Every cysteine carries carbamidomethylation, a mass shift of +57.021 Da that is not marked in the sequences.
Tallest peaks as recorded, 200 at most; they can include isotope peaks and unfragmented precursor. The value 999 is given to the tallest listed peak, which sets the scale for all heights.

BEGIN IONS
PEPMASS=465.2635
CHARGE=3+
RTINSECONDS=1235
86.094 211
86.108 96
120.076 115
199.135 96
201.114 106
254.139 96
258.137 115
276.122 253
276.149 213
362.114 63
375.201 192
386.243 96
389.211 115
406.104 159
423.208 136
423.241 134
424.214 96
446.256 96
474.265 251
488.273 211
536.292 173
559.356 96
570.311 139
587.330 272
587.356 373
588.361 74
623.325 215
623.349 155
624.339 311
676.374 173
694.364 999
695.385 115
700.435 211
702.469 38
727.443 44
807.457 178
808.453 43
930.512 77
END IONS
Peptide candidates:
- FQVVLIASLFEK (prob. 90%)
Formula: C68H108N14O17
Error: -23.7 ppm
Bonds covered: 6 of 11
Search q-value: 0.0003
Precursor neutral mass: 1392.769 Da
Order not shown by the fragments: F1-V3, S8-F10, E11-K12
Peak labels: [(86.094, "immonium L/I"), (276.149, "y2"), (375.201, "b3"), (474.265, "b4"), (559.356, "a5"), (587.356, "b5"), (588.361, "b5 isotope"), (623.349, "y5"), (676.374, "y6-H2O"), (694.364, "y6"), (700.435, "b6"), (807.457, "y7"), (808.453, "y7 isotope")]

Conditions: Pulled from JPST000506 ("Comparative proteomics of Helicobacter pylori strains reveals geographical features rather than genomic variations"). Recorded for this sample: organism: Helicobacter pylori. Proteolysis was carried out with trypsin.